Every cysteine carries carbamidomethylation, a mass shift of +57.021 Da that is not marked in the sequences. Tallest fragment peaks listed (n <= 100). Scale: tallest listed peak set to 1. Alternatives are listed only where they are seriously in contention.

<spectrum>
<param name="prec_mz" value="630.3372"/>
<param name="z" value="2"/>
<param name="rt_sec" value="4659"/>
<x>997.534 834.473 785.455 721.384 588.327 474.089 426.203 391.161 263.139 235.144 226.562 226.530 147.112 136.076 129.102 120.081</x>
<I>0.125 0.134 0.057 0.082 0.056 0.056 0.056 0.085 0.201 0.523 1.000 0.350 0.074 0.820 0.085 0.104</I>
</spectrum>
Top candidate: YVYLDQFLAK
Reliability: probable, 90%
Mods: none
Error: +0.1 ppm
Share of listed intensity explained: 60%
Protein match: USP domain-containing protein (FOMPIDRAFT_1028755, S8FQD5)
Location: 408-417
Neutral mass: 1258.660 Da
Assignments: imm Y (136.08), a2 (235.14), b2 (263.14), y7 (834.47), y8 (997.53), imm F (120.08), y1-H2O (129.10), internal DQF (391.16), y6 (721.38), y1 (147.11), b3 (426.20)

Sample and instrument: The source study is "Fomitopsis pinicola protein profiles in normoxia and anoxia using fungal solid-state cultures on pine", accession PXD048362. Derived from Fomitopsis pinicola. The protease here was trypsin. The measurements were made on Orbitrap Exploris 480.